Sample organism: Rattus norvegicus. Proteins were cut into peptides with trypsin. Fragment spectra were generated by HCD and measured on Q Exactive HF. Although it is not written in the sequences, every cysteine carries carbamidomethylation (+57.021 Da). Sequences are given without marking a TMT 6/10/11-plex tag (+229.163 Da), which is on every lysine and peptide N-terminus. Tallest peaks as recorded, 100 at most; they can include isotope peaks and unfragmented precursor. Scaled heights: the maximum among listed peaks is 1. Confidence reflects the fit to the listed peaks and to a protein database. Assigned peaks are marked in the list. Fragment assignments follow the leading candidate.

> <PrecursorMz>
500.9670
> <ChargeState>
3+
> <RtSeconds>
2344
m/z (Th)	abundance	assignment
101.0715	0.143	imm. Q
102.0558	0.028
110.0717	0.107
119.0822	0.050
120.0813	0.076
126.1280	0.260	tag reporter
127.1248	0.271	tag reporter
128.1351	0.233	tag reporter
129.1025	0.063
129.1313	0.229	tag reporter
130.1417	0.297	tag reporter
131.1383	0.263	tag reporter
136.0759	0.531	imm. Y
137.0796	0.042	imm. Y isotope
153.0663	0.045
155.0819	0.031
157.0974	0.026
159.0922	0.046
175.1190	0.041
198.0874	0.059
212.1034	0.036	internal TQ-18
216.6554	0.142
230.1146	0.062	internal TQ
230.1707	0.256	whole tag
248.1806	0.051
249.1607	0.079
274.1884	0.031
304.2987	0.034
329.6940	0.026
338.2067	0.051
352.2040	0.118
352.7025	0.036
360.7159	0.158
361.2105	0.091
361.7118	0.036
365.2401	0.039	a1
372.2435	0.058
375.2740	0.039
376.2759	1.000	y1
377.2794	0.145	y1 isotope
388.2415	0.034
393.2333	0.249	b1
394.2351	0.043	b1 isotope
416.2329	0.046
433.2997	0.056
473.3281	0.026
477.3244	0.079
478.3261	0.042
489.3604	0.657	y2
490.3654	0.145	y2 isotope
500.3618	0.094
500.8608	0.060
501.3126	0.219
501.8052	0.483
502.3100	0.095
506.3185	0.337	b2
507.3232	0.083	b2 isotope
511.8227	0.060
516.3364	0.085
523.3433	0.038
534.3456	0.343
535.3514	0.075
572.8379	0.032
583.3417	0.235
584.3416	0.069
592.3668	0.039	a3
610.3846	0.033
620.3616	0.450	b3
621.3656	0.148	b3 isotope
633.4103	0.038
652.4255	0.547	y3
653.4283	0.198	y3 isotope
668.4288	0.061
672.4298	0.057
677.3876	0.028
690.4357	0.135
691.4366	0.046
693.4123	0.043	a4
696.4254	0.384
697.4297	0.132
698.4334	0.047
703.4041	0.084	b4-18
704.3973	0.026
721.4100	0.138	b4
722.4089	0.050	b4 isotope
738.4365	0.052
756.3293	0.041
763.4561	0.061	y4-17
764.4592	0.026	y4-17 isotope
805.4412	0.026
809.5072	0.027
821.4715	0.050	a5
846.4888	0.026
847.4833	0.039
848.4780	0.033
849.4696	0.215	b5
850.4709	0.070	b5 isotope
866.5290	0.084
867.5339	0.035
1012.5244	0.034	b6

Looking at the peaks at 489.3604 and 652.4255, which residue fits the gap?
Gap: 163.0651 | Match: tyrosine (Y) | Residue mass: 163.0633

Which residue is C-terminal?
Lysine [K].

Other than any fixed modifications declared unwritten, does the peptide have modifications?
No modification to report.

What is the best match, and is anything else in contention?
  YLNTQYIK: very strong, 99%

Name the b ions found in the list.
b1, b2, b3, b4, b5 and b6.

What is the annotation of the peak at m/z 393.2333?
The annotation at m/z 393.2333 is b1, which stands for the first residue (Y), charge 1+.